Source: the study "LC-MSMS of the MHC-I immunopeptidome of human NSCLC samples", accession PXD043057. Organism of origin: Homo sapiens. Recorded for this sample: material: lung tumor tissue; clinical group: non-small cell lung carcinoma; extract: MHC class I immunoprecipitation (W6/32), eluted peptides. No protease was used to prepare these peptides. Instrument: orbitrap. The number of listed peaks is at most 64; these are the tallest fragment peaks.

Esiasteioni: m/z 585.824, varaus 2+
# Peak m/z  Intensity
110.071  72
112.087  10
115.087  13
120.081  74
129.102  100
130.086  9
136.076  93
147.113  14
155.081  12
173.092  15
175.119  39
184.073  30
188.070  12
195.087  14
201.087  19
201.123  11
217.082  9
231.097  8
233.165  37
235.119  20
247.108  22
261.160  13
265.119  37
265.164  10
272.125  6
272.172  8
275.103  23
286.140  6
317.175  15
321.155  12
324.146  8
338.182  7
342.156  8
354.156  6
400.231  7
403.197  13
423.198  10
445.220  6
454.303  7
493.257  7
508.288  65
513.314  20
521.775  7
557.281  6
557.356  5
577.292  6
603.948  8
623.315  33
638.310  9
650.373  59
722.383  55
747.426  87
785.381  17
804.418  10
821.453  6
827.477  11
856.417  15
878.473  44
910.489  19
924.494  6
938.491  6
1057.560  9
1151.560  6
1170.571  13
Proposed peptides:
* IFYPHLQPR, 0.99
Modified residues: none
Molecular formula: C57H83N15O12
Share of listed intensity explained: 43%
Protein: Sorting nexin-24 (SNX24, Q9Y343)
Taxon: Homo sapiens
Measured neutral mass: 1169.633 Da
Order not shown by the fragments: none
Fragment annotation:
| m/z | ion |
|---|---|
| 110.071 | Imm-H |
| 112.087 | Imm-R-NH3 |
| 120.081 | Imm-F |
| 136.076 | Imm-Y |
| 175.119 | y1 |
| 233.165 | a2 |
| 235.119 | int(PH) |
| 261.160 | b2 |
| 272.172 | y2 |
| 317.175 | y5-NH3(2+) |
| 400.231 | y3 |
| 513.314 | y4 |
| 650.373 | y5 |
| 747.426 | y6 |
| 910.489 | y7 |
| 1057.560 | y8 |
Another precursor seems to contribute: EYGVVDGIYR, charge 2, m/z 585.79; its peaks: y2 338.182, y4 508.288, y5 623.315, y6 722.383, y7 821.453, y8 878.473